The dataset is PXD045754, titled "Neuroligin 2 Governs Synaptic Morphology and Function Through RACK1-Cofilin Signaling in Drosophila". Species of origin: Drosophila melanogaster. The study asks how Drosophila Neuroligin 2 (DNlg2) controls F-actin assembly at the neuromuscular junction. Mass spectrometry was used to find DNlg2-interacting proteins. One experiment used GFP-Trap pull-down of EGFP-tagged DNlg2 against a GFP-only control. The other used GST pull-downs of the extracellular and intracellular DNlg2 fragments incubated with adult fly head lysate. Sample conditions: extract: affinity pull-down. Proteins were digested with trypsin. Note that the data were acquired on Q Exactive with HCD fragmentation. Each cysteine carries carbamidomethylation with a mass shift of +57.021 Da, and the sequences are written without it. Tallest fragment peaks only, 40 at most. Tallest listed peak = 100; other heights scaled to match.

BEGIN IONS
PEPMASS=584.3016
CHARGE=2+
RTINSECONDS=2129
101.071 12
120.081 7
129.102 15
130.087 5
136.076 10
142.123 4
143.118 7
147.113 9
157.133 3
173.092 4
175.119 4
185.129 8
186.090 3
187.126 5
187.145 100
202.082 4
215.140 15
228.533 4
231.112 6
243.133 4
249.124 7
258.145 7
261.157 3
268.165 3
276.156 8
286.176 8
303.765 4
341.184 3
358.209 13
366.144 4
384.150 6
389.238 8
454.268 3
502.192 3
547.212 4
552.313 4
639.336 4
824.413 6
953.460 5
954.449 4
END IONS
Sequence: TLEANSYLEK
Confidence: 0.90
Molecular formula: C51H82N12O19
Monoisotopic mass: 1166.5819 Da
Precursor mass error: +5.8 ppm
Share of listed intensity explained: 60%
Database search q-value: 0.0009
Protein match: Proteasome subunit alpha type-6 (Prosalpha1, Q9XZJ4)
Location: 172-181
Organism: Drosophila melanogaster
Observed mass: 1166.589 Da
Order not shown by the fragments: T1-L2, A4-N5
Assignments: 129.102 (y1-H2O) | 130.087 (y1-NH3) | 136.076 (immonium Y) | 147.113 (y1) | 187.145 (a2) | 202.082 (NS internal) | 215.140 (b2) | 243.133 (LE internal) | 258.145 (y2-H2O) | 276.156 (y2) | 389.238 (y3) | 552.313 (y4) | 639.336 (y5) | 824.413 (y7) | 953.460 (y8)